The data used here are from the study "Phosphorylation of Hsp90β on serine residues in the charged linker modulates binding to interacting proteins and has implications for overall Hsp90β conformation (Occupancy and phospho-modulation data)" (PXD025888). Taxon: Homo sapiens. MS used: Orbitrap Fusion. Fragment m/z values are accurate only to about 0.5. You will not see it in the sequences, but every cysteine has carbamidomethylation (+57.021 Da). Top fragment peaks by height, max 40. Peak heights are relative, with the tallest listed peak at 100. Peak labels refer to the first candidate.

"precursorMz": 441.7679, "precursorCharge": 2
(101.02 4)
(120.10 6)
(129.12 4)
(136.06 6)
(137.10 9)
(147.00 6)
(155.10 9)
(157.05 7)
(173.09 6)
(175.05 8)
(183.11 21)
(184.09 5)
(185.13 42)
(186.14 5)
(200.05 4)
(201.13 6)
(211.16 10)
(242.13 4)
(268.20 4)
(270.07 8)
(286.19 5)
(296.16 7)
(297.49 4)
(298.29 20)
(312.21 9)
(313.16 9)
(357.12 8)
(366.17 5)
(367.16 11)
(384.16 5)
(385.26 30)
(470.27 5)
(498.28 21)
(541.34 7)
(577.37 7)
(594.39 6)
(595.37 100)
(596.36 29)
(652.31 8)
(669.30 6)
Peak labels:
m/z 595.37: y5+
m/z 185.13: y1+
m/z 385.26: y3+
m/z 596.36: y5+ isotope
m/z 498.28: y4+ or b5+
m/z 298.29: y5++
m/z 367.16: b4-H2O+
m/z 175.05: b2+
m/z 270.07: b3-H2O+
m/z 577.37: y5-H2O+
m/z 157.05: b2-H2O+
m/z 147.00: a2+
m/z 470.27: a5+
Best candidate: SSIPITVR(+10)
Estimated confidence: 0.99
Other candidates: n/a
Calculated monoisotopic mass: 881.5210 Da | Error: +0.3 ppm | Share of listed intensity explained: 62% | Backbone bonds with an ion: 4 of 7 | Organism: Homo sapiens